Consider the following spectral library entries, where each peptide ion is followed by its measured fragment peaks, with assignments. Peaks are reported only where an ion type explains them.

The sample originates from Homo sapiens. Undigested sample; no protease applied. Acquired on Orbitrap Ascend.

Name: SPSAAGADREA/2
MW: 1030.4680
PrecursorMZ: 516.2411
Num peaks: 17
157.0972 24 a2
185.0916 21 b2
254.1142 11 b3-18
272.1238 7 b3
325.1515 11 b4-18
343.1620 12 b4
372.1735 7 y8-17(2+)
375.1996 13 y3
396.1884 8 b5-18
414.1990 16 b5
415.1961 5 y9-18(2+)
600.2745 6 y6-18
618.2840 100 y6
689.3187 71 y7
760.3541 35 y8
847.3891 70 y9
944.4441 38 y10
Probability correct: 99%

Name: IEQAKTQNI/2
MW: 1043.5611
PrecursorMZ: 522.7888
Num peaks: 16
132.1025 4 y1
215.1395 44 a2
229.1186 7 y2-17
243.1344 28 b2
246.1463 6 y2
371.1936 10 b3
392.7193 13 y7-18(2+)
429.2469 6 internal-QAKT
442.2296 8 b4
603.3456 18 y5
674.3857 26 y6
784.4322 19 y7-18
785.4194 40 y7-17
802.4382 100 y7
914.4643 20 y8-17
931.4832 19 y8
Probability correct: 95%